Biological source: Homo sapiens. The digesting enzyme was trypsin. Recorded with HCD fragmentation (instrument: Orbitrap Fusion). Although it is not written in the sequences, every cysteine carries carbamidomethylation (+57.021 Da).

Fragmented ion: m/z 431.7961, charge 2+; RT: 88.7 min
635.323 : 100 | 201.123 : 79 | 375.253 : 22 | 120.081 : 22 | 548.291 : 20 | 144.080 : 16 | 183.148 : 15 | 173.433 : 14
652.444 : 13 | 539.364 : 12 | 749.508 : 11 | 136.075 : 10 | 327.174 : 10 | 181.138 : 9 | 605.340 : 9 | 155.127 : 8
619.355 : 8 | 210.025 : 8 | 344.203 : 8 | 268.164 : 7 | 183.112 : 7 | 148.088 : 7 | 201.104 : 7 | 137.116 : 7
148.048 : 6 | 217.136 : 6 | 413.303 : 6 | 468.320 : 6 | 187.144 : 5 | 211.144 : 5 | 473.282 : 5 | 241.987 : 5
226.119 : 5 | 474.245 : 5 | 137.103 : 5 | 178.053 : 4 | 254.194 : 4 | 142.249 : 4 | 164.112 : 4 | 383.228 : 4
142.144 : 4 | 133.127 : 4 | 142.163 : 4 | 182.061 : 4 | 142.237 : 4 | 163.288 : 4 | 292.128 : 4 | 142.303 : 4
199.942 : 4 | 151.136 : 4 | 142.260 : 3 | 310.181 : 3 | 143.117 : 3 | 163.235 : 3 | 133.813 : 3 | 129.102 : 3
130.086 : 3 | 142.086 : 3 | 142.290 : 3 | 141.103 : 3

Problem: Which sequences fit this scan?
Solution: LPLATIVK(+8.01) (99%)

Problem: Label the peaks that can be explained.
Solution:
137.116,y1-H2O+
155.127,y1+
183.148,a2+
211.144,b2+
254.194,y2+
375.253,y7++
468.320,y4+
539.364,y5+
652.444,y6+
749.508,y7+

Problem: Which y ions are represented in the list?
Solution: y1, y2, y4, y5, y6 and y7.

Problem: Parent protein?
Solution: Metastasis-associated protein MTA2 (MTA2, O94776), residues 515 to 522.